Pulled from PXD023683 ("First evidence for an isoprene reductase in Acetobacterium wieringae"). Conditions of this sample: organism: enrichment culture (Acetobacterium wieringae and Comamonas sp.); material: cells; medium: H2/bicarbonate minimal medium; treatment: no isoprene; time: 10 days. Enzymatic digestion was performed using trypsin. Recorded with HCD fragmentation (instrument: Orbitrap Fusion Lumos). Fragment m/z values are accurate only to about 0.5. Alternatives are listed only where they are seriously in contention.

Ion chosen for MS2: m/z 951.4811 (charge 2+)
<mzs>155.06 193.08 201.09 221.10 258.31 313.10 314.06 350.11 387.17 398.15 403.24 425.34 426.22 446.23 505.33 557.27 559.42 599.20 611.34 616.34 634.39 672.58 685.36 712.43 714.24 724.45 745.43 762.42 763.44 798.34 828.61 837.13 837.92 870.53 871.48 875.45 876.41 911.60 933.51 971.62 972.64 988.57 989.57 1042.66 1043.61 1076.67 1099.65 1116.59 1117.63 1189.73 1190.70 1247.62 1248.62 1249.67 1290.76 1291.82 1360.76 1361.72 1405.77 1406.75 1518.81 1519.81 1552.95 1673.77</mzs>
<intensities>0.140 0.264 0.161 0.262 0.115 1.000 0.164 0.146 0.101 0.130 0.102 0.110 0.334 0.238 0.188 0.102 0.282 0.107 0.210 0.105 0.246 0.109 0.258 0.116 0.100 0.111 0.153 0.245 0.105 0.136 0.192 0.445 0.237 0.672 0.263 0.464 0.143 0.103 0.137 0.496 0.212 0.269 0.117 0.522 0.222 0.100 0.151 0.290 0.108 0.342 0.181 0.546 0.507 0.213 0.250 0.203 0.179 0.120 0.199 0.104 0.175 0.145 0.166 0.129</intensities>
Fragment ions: 870.53 y8+, 1042.66 y10+, 971.62 y9+, 1189.73 y11+, 559.42 y5+, 193.08 a2+, 871.48 y8+ M+1, 221.10 b2+, 685.36 a6+, 1290.76 y12+, 446.23 y4+, 1043.61 y10+ M+1, 972.64 y9+ M+1, 1291.82 y12+ M+1, 1405.77 y13+, 1190.70 y11+ M+1, 1552.95 y14+, 350.11 b3+, 672.58 y6+, 1406.75 y13+ M+1
Peptide candidates:
1) GYEFDTFATPTIIGEIK 99%
Mods: none; Calculated mass: 1900.9458 Da; Error: +0.9 ppm; Share of listed intensity explained: 37%; Stretches of unproven order: G1-Y2, P10-T11, G14-K17